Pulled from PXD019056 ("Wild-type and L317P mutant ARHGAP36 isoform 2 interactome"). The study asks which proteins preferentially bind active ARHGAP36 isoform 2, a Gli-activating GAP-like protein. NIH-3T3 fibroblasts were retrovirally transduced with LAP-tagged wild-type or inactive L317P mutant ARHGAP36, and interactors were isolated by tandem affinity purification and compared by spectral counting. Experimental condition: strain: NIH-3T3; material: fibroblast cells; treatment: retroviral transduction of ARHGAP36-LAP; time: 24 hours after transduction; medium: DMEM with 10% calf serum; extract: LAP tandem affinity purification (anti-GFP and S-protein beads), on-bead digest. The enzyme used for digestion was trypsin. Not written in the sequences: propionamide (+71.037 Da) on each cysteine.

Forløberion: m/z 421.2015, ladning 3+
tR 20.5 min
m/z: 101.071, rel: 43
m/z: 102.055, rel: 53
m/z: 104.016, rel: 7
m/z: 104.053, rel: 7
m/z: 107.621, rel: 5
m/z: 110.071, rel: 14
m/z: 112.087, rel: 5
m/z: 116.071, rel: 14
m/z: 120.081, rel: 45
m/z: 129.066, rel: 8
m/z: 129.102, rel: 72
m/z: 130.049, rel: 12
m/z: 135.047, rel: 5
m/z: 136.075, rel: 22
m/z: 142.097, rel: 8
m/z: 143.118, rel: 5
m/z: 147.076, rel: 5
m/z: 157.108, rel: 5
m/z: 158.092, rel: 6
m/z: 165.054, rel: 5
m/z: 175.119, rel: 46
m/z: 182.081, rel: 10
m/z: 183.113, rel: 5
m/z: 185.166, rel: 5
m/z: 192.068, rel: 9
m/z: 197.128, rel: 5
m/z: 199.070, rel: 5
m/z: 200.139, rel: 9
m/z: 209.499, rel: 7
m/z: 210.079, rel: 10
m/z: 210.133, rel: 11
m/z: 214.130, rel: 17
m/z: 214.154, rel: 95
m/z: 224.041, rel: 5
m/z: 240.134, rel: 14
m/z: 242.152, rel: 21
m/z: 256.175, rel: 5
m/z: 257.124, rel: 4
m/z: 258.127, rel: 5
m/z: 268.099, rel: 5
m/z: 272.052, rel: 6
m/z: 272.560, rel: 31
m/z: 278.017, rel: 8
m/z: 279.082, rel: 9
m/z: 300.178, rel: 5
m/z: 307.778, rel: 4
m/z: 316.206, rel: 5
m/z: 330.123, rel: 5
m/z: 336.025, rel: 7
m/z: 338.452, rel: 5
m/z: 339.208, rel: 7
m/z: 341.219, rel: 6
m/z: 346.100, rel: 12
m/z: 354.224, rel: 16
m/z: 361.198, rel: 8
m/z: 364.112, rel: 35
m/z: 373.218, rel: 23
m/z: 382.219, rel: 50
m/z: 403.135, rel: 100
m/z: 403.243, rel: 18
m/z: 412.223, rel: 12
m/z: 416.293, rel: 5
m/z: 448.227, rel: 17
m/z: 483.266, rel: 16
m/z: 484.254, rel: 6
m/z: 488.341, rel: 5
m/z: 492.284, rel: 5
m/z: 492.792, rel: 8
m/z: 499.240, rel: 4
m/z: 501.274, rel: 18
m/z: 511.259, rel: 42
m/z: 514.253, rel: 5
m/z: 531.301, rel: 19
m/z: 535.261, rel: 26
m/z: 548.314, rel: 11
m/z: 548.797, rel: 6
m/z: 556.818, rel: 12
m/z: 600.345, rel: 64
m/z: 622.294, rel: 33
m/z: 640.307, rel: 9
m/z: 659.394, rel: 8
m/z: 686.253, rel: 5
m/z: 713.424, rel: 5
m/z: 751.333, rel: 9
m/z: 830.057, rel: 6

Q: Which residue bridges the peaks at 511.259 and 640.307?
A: A gap of 129.048 fits glutamate (E), residue mass 129.043.

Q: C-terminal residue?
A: The residue is arginine (R).

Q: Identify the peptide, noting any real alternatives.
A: RGPAEESSSWR [0.99]

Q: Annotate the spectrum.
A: 175.119 = y1, 361.198 = y2, 448.227 = y3, 535.261 = y4, 622.294 = y5, 751.333 = y6, 214.130 = b2, 382.219 = b4, 511.259 = b5, 640.307 = b6, 157.108 = y1-H2O, 158.092 = y1-NH3, 354.224 = a4, 483.266 = a5, 102.055 = imm(E), 112.087 = imm(R-NH3)

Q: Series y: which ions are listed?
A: y1, y2, y3, y4, y5 and y6.

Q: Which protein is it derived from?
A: Eukaryotic translation initiation factor 3 subunit A (Eif3a, P23116), residues 1211 to 1221.

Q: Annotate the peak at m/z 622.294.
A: m/z 622.294, ion y5, the last 5 residues (SSSWR), charge 1+.